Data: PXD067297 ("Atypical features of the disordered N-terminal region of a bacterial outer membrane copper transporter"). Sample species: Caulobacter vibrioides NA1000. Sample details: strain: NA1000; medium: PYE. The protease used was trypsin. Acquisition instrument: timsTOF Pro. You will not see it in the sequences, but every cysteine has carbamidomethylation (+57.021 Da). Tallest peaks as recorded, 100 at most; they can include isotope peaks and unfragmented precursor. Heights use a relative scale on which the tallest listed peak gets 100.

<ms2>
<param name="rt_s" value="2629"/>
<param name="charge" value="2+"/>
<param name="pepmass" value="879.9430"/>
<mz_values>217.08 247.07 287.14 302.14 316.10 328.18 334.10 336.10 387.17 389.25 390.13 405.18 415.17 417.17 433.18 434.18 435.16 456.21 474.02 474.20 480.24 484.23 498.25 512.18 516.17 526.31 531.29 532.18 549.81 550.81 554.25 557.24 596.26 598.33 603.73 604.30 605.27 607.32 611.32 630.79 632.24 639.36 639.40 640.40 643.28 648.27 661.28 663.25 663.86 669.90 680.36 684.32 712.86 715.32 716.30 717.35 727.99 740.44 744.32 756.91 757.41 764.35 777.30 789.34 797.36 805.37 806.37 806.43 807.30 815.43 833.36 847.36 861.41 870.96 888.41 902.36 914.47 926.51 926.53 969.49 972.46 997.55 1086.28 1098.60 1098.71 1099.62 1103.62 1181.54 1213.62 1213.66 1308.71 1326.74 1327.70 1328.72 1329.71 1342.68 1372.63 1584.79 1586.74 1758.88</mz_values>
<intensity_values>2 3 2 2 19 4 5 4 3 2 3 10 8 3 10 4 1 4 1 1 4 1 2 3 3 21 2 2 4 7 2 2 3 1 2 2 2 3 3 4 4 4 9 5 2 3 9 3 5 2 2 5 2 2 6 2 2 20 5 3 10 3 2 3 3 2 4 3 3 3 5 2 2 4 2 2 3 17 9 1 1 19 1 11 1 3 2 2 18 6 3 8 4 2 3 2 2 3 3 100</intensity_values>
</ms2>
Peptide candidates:
#1 MDSVIDTAWTIHTLR [99%]
Modifications: none
Formula: C77H123N21O24S
Monoisotopic mass: 1757.8771 Da
Intensity explained: 61%
Protein match: DUF2170 domain-containing protein (CCNA_02448, A0A0H3C934)
Protein's organism: Caulobacter vibrioides
Cleavage: one end was not made by the enzyme
Stretches of unproven order: M1-D2, T13-L14
Annotation:
247.07 b2
316.10 b3-H2O
334.10 b3
389.25 y3
405.18 a4
415.17 b4-H2O
433.18 b4
434.18 b4 isotope
526.31 y4
549.81 y9++
598.33 y10-H2O++
607.32 y10++
639.40 y5
643.28 b6-H2O
661.28 b6
663.86 y11++
740.44 y6
744.32 b7-H2O
756.91 y13++
805.37 a8
833.36 b8
926.51 y7
997.55 y8
1098.60 y9
1213.62 y10
1308.71 y11-H2O
1326.74 y11
1584.79 b14
1758.88 precursor